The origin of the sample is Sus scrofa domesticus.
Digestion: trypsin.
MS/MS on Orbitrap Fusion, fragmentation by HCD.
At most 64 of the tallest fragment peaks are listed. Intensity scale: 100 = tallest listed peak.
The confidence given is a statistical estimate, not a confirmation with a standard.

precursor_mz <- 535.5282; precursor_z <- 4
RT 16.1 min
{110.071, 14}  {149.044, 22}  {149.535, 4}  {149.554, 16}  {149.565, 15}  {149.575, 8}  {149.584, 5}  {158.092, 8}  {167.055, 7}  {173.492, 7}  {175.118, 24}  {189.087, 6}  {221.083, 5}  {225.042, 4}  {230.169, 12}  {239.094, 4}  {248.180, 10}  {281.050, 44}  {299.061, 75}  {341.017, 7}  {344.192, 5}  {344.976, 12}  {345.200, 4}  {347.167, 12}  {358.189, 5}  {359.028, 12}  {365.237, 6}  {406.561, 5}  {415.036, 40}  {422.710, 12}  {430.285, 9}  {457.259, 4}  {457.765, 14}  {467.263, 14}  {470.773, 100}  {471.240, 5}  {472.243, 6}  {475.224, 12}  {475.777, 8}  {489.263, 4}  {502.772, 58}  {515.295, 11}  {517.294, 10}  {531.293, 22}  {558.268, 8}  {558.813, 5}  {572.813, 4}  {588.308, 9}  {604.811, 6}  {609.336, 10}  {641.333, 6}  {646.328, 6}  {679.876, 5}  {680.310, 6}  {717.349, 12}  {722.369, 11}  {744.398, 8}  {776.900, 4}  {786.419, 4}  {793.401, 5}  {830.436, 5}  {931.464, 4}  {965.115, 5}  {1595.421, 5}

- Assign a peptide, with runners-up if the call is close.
  (+229.16)-QHRPGQQM(+15.99)TLEIQGDR, probability 0.99

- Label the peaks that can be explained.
  110.071: immonium H
158.092: y1-NH3
175.118: y1
230.169: tag ion
347.167: y3
467.263: b6++
475.224: y4
531.293: b7++
588.308: y5
604.811: b8++
646.328: b9-H2O++
717.349: y6
830.436: y7

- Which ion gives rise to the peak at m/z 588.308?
  That's y5 at m/z 588.308, in other words the last 5 residues (IQGDR), charge 1+.